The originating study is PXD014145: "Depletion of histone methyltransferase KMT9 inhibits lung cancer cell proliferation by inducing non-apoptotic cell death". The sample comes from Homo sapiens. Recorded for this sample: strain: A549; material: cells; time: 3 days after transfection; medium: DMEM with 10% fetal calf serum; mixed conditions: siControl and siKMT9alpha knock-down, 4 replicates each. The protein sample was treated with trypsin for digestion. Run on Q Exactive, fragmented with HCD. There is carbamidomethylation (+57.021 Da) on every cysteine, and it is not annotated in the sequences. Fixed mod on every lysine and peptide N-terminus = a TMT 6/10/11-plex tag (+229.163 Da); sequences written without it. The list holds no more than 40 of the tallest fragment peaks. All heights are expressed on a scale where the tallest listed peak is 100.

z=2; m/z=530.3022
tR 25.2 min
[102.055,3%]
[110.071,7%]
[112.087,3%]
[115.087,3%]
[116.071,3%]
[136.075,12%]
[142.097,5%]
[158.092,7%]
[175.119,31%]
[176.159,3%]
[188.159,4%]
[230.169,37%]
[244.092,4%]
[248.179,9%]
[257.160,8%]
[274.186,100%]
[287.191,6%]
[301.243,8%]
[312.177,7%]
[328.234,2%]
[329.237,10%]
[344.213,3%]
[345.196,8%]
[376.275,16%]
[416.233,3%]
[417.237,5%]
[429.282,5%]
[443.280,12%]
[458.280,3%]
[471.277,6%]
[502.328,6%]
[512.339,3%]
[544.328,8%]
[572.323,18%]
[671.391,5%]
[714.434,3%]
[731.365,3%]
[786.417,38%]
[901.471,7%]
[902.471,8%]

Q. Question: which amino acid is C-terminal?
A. Arginine, symbol R.

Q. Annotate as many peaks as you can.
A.
- 175.12: y1 +R
- 274.19: y2 +V
- 731.37: y6
- 329.24: b1 +V
- 443.28: b2 +N
- 572.32: b3 +E
- 671.39: b4 +V
- 786.42: b5 +D
- 158.09: y1-NH3
- 257.16: y2-NH3
- 301.24: a1
- 544.33: a3
- 244.09: NE internal
- 102.06: E immonium
- 112.09: R-NH3 immonium
- 230.17: whole tag

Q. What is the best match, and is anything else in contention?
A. VNEVDVR - firm, 99%

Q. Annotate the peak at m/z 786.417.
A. The signal at m/z 786.417 is annotated b5: the first 5 residues (VNEVD), charge 1+.

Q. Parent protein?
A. Disks large homolog 4 (DLG4, P78352), residues 120 to 126 (shared; other genes: 1).